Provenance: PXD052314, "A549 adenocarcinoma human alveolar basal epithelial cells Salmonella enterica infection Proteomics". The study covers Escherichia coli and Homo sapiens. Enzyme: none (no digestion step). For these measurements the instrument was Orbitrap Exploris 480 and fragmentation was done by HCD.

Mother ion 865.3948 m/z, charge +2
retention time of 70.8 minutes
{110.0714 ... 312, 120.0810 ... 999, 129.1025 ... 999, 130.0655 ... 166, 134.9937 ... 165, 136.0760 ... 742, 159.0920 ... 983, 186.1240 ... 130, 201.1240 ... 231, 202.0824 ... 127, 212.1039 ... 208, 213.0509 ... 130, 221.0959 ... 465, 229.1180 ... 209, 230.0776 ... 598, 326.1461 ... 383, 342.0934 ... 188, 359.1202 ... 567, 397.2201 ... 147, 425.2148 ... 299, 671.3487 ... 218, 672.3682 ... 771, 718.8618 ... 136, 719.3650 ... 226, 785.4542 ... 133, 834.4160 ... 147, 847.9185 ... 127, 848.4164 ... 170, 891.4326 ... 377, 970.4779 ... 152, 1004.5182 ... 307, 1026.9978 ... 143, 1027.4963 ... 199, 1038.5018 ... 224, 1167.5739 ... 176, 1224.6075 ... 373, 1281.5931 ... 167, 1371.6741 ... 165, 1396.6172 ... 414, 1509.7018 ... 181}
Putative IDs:
1) DNEFGYSNRVVDLMA (0.99)
PTMs: none; Theoretical neutral mass: 1728.7777 Da; Precursor error: -1.6 ppm; Bonds covered: 7 of 14; Neutral mass: 1728.775 Da; Stretches of unproven order: D1-N2, G5-Y6, S7-V11, M14-A15
Assignments: F immonium at 120.0810, Y immonium at 136.0760, b2 at 230.0776, b3 at 359.1202, y2 at 221.0959, b12 at 1396.6172, y11 at 1224.6075, y9 at 1004.5182, int(DL-CO) at 201.1240, int(DL) at 229.1180, b3-NH3 at 342.0934, b13 at 1509.7018, b11 at 1281.5931, y12 at 1371.6741, b2-NH3 at 213.0509, a2 at 202.0824